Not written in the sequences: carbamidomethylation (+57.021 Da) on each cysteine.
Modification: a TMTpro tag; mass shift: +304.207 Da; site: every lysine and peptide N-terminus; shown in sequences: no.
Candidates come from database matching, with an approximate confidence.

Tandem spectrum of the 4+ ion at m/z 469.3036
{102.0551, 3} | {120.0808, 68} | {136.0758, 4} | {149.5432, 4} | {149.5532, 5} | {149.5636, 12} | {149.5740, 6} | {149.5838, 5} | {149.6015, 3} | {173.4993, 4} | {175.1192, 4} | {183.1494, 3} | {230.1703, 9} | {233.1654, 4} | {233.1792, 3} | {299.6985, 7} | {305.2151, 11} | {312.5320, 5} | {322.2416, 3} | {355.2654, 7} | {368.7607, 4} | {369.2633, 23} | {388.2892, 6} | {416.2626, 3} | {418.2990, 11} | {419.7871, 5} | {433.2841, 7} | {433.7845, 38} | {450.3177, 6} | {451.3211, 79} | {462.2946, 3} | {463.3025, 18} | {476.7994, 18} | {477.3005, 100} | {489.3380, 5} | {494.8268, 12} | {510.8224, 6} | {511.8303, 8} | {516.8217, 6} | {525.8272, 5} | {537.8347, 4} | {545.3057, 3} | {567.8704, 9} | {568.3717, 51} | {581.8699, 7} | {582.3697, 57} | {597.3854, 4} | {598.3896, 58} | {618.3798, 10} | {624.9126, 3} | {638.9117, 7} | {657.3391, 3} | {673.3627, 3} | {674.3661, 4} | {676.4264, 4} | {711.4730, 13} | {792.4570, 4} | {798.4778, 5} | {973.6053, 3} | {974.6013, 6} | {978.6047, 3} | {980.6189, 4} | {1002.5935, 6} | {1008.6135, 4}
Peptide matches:
1) KESPLLFK (near certain, 99%)
Molecular formula: C70[13C]21H151N13[15N]6O21 | Backbone bonds with an ion: 7 of 7 | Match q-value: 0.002 | Organism: Mus musculus | Stretches of unproven order: none
Annotated peaks: 477.3005 = b3++, 451.3211 = y1+, 120.0808 = Imm-F, 598.3896 = y2+, 582.3697 = b5++, 433.7845 = b2++, 369.2633 = b1++, 711.4730 = y3+, 305.2151 = intact tag, 638.9117 = b6++, 299.6985 = y2++, 516.8217 = b4-H2O++, 525.8272 = b4++, 102.0551 = Imm-E

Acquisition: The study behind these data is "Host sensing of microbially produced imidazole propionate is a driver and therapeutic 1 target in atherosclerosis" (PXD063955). Organism: Mus musculus. enzyme=trypsin. Mass spectrometer Orbitrap Fusion, fragmentation HCD.